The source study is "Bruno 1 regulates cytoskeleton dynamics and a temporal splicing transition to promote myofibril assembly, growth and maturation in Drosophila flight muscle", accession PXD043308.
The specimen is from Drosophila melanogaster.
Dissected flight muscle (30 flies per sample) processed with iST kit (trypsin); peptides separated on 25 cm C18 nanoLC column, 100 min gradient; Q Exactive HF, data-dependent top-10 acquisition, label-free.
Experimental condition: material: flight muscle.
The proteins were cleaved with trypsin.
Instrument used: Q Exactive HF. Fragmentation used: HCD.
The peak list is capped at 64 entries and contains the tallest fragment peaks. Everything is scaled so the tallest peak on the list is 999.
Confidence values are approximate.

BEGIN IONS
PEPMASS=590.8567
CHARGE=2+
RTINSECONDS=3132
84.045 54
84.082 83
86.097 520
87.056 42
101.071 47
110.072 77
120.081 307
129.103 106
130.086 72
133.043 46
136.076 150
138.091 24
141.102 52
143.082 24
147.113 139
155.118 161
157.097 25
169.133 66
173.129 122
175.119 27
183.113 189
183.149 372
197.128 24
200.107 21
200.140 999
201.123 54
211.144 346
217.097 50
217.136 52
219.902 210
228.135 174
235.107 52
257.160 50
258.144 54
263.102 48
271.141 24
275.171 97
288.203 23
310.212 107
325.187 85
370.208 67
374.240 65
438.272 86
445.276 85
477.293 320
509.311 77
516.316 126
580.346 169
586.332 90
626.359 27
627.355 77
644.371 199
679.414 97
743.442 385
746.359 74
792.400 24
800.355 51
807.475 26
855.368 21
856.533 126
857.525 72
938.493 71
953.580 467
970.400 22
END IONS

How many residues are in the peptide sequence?
The peptide has 11 residues.

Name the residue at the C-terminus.
It is lysine (K).

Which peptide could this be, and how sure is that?
NLPLVQAAVQK
Match confidence: 0.99
Also possible: none found

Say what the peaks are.
200.140 is a2, 86.097 is imm(L/I), 953.580 is y9, 743.442 is y7, 183.149 is int LP-CO, 211.144 is int LP, 477.293 is y9++, 644.371 is y6, 228.135 is b2, 580.346 is int PLVQAA, 147.113 is y1, 516.316 is y5, 856.533 is y8, 310.212 is int PLV, 129.103 is y1-H2O, 275.171 is y2, 438.272 is b4, 445.276 is y4, 325.187 is b3, 84.082 is imm(K-NH3), 509.311 is int PLVQA, 130.086 is y1-NH3, 370.208 is int VQAA, 374.240 is y3, 84.045 is imm(Q-NH3), 258.144 is y2-NH3, 257.160 is y2-H2O, 101.071 is imm(Q), 87.056 is a1, 807.475 is b8, 271.141 is int QAA, 143.082 is int AA

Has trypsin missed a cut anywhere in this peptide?
None were missed.

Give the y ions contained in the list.
y1, y2, y3, y4, y5, y6, y7, y8 and y9.

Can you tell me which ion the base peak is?
m/z: 200.140 | Ion: a2 | Description: the first 2 residues (NL), charge 1+, minus CO